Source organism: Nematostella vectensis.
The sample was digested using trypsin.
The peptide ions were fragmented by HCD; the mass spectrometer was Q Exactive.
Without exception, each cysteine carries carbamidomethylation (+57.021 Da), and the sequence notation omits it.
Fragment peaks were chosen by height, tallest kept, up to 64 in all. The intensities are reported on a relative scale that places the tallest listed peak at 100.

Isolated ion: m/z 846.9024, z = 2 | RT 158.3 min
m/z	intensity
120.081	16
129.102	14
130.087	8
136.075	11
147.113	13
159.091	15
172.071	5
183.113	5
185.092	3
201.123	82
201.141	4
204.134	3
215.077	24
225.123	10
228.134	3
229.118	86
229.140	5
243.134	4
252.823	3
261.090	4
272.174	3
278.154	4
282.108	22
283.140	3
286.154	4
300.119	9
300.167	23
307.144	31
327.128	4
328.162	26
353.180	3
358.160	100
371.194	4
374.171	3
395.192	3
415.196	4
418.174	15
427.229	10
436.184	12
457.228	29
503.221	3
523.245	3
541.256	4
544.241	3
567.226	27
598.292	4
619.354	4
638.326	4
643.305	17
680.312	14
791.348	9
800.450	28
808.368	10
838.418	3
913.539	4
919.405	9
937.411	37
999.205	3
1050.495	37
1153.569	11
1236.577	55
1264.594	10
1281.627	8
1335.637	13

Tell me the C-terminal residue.
It is lysine (K).

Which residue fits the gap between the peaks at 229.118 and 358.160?
Taking the difference yields 129.042, in agreement with glutamate (E), residue mass 129.043.

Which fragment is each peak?
147.113 y1 | 307.144 y2 | 436.184 y3 | 567.226 y4 | 680.312 y5 | 808.368 y6 | 937.411 y7 | 1050.495 y8 | 1236.577 y9 | 1335.637 y10 | 229.118 b2 | 358.160 b3 | 457.228 b4 | 643.305 b5 | 129.102 y1-H2O | 130.087 y1-NH3 | 418.174 y3-H2O | 791.348 y6-NH3 | 919.405 y7-H2O | 201.123 a2 | 225.123 internal-LE-H2O | 243.134 internal-LE | 261.090 internal-ME | 286.154 internal-VW | 353.180 internal-IEQ-H2O | 371.194 internal-IEQ | 374.171 internal-LME | 415.196 internal-EVW | 159.091 immonium W

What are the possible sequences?
DLEVWIEQLMECK - almost certain

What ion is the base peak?
You are looking at b3 at m/z 358.160, which corresponds to the first 3 residues (DLE), charge 1+.

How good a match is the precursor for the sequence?
Theoretical m/z 846.9022; mass error +0.2 ppm.

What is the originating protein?
Serine/threonine-protein phosphatase (NEMVEDRAFT_v1g195622, A7T2Q5), residues 10 to 22.